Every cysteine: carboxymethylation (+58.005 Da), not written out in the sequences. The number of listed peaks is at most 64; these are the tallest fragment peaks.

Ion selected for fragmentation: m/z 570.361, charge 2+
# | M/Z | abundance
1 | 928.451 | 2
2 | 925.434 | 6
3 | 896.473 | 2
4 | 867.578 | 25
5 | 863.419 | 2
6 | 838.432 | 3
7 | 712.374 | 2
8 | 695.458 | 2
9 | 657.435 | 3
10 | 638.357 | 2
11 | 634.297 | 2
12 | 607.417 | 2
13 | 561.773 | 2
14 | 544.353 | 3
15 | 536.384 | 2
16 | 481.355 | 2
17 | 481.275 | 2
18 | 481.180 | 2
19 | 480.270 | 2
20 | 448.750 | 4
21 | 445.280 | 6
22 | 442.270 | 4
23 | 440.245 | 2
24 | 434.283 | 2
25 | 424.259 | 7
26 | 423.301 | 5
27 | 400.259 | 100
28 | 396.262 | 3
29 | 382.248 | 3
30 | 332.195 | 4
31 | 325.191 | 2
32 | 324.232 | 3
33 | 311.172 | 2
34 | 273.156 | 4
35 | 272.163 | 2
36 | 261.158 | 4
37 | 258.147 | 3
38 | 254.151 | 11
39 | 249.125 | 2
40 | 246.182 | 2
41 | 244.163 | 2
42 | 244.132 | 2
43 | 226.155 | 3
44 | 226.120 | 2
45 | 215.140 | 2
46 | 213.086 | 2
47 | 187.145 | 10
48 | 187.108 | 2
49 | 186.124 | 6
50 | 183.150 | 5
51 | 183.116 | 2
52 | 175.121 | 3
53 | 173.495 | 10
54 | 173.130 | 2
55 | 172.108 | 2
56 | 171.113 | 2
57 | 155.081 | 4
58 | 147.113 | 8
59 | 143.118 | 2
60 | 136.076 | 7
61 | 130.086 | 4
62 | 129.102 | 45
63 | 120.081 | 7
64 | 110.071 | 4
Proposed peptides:
1. SGKPILVLANK (confidence 99%)
Modifications: none | Elemental formula: C52H94N14O14 | Share of listed intensity explained: 30% | Bonds covered: 7 of 10 | Protein match: ADP-ribosylation factor-like protein 13B (ARL13B, Q3SXY8) | Position in protein: 121-131 | Organism: Homo sapiens | Measured neutral mass: 1138.707 Da
Interpreted peaks: 129.10 -> y1-H2O, 130.09 -> y1-NH3, 147.11 -> y1, 244.13 -> y2-NH3, 261.16 -> y2, 273.16 -> b3, 332.20 -> y3, 396.26 -> b8-NH3(2+), 434.28 -> y8(2+), 445.28 -> y4, 544.35 -> y5, 657.44 -> y6, 695.46 -> b7, 867.58 -> y8

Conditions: The material is from Homo sapiens. Doxycycline-induced BirA-Rho GTPase, 50 uM biotin 16 h, RIPA lysis, streptavidin pulldown, gel stacking band, trypsin digestion, nanoLC 3 h gradient, Orbitrap Fusion HCD, Mascot search. Sample details: material: immortalized podocytes, streptavidin pulldown; treatment: BioID bait Rac1; genotype: wild type. Digested with trypsin. The mass spectrometer used for acquisition was Orbitrap Fusion.